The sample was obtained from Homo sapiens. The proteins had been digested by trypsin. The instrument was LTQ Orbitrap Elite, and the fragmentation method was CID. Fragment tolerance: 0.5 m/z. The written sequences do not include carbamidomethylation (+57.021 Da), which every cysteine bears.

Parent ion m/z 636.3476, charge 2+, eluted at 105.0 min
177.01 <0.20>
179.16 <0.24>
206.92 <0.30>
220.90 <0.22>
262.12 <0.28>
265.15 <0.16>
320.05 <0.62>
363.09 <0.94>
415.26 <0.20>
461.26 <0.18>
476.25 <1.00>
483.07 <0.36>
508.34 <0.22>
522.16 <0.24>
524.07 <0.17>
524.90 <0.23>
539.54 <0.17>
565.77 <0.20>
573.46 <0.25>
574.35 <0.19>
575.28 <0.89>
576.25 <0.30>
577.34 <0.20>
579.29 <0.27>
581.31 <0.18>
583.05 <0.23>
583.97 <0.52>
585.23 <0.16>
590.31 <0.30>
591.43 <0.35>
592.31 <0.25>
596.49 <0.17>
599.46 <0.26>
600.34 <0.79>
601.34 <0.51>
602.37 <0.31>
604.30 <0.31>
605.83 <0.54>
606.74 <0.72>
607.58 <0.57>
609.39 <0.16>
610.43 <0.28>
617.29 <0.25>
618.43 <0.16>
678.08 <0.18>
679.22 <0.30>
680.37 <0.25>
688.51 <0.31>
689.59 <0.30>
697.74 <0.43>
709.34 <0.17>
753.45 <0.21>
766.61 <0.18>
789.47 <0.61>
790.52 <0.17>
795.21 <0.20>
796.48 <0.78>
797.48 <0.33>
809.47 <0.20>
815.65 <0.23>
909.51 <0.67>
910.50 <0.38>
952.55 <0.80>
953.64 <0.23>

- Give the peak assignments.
  262.12 y2, 363.09 y3, 476.25 y4, 575.28 y5, 688.51 y6, 789.47 y7, 952.55 y8, 206.92 b1, 320.05 b2, 483.07 b3, 796.48 b6, 909.51 b7, 679.22 b5-H2O, 179.16 a1, 576.25 y5 13C, 790.52 y7 13C, 797.48 b6 13C, 910.50 b7 13C, 953.64 y8 13C

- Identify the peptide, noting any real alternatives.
  (carb)-YLYTLVITDK [0.90]